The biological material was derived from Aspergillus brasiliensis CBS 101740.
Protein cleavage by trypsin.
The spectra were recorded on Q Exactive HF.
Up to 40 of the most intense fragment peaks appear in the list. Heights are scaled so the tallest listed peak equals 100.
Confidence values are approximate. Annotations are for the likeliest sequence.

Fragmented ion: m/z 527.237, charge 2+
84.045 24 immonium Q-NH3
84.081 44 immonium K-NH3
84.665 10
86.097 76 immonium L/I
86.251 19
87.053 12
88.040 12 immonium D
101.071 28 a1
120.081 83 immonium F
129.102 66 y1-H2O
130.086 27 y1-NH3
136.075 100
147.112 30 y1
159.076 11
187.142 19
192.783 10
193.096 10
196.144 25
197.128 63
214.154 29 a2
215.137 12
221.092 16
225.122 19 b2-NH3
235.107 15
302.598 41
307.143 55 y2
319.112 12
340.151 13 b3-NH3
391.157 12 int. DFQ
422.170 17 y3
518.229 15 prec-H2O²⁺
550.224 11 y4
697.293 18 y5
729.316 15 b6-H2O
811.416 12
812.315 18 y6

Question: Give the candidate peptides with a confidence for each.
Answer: QLDFQDC[Carbamidomethyl]K (99%)

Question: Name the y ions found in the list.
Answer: y1, y2, y3, y4, y5 and y6.

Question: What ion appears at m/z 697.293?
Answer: The peak at m/z 697.293 is y5: the last 5 residues (FQDCK), charge 1+.